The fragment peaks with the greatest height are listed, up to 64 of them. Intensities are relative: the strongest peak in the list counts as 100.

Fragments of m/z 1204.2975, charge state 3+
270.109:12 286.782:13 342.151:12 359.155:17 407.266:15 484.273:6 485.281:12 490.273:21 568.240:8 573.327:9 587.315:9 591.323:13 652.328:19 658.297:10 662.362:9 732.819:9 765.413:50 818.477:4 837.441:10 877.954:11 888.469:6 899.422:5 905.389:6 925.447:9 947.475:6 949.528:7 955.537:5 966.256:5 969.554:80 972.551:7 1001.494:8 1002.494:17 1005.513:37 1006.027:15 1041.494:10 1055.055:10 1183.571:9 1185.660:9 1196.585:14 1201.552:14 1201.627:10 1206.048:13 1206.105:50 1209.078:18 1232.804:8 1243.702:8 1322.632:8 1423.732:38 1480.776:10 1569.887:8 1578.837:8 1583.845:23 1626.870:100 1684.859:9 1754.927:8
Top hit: (+42.01)-ASSAPPVLPISNPQTVPSAAPSSVESQPPIATPAFR
P(correct): 90%
Mods: acetylation on the N-terminus
Chemical formula: C161H256N42O52
Theoretical neutral mass: 3609.8679 Da
Mass error: +0.8 ppm
Cleavages seen: 10 of 35
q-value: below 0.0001
Neutral mass: 3609.871 Da
Identified fragments: 270.109 = b3-H2O | 359.155 = b4 | 407.266 = internal PPVL | 485.281 = y9++ | 490.273 = y4 | 591.323 = y5 | 652.328 = b7 | 662.362 = y6 | 765.413 = b8 | 877.954 = y17++ | 969.554 = y9 | 1005.513 = y20++ | 1055.055 = y21++ | 1423.732 = y28++ | 1583.845 = b16-H2O | 1626.870 = y32++ | 1754.927 = y17

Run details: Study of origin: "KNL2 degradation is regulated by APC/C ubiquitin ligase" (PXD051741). Sampled organism(s): Arabidopsis thaliana. Conditions of this sample: extract: IgG bead affinity purification, in-gel tryptic digest. Peptides were generated by digestion with trypsin. Data acquired on maXis.